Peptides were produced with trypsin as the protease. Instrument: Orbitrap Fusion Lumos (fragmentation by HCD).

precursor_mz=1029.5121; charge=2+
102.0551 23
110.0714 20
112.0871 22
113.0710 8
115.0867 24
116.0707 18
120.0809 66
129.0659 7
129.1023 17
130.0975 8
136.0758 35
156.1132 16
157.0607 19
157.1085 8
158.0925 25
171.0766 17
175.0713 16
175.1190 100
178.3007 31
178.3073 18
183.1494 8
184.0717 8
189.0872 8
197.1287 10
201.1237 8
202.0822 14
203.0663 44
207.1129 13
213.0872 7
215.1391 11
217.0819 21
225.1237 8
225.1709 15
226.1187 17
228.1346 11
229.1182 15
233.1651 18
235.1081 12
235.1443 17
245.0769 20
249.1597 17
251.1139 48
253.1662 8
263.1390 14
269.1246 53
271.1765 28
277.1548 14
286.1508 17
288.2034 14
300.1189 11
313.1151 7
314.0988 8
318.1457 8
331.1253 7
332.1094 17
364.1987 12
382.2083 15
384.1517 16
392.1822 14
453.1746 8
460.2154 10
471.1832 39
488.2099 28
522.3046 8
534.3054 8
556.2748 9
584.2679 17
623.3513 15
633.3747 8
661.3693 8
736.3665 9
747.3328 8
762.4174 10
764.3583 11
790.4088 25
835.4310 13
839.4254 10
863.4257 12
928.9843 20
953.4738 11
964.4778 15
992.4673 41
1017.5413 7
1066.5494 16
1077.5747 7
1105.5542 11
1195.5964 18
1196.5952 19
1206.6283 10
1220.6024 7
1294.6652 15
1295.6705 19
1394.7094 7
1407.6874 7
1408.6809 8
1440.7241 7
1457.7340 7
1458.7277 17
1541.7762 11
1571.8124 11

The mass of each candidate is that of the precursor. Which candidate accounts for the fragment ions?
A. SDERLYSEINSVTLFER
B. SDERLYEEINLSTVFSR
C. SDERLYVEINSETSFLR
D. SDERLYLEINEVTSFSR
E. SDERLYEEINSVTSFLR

Select C (SDERLYVEINSETSFLR). Matched b and y ions stand at 7 for A, 7 for B, 17 for C, 7 for D and 10 for E.

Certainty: 0.99
Peak labels: 175.1190 -> y1; 288.2034 -> y2; 522.3046 -> y4; 623.3513 -> y5; 839.4254 -> y7; 953.4738 -> y8; 1066.5494 -> y9; 1195.5964 -> y10; 1294.6652 -> y11; 1457.7340 -> y12; 203.0663 -> b2; 332.1094 -> b3; 488.2099 -> b4; 764.3583 -> b6; 863.4257 -> b7; 992.4673 -> b8; 1105.5542 -> b9; 157.1085 -> y1-H2O; 158.0925 -> y1-NH3; 271.1765 -> y2-NH3; 314.0988 -> b3-H2O; 471.1832 -> b4-NH3; 584.2679 -> b5-NH3; 747.3328 -> b6-NH3; 175.0713 -> a2; 460.2154 -> a4; 736.3665 -> a6; 835.4310 -> a7; 964.4778 -> a8; 313.1151 -> int. NSE-H2O; 331.1253 -> int. NSE; 392.1822 -> int. YVE; 102.0551 -> Imm-E; 112.0871 -> Imm-R-NH3; 120.0809 -> Imm-F; 136.0758 -> Imm-Y; 1196.5952 -> y10 M+1; 1295.6705 -> y11 M+1